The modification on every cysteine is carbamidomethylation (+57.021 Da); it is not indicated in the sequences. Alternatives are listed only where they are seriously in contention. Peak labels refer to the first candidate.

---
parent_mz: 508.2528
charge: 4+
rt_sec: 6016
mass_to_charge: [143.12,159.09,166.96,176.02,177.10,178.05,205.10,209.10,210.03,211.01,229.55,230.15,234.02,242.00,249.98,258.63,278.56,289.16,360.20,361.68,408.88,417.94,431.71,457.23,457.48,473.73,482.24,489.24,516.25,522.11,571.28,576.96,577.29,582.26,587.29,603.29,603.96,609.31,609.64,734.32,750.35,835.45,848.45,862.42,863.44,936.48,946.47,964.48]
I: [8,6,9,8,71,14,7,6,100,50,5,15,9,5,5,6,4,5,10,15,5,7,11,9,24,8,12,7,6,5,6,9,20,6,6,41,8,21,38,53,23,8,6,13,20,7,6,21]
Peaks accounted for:
177.10	a2
205.10	b2
289.16	y2
360.20	y3
431.71	y7^2
457.23	y15^4
482.24	y8^2
489.24	y4
516.25	internal-PFRD
576.96	y14^3
587.29	internal-PFRDA
603.29	y5
609.31	y15^3
609.64	y15^3+i
734.32	y6
750.35	internal-PFRDAY
862.42	y7
Hits:
#1 GFPFRDAYLTKMNEANR [99%]
Calculated monoisotopic mass: 2028.9840 Da | Share of listed intensity explained: 45% | Bonds covered: 9 of 16 | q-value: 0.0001 | Neutral mass: 2028.982 Da | Order not fixed by the main ion series: G1-F2, F4-L9, N16-R17

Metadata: Species listed for the study: Leishmania tarentolae and Trypanosoma cruzi cruzi. Proteins precipitated in cold ammonium acetate/methanol, digested with trypsin, analysed by nanoLC-MS/MS on a Q Exactive Plus with EASY-nanoLC 1000, label-free. The proteins were cleaved with trypsin.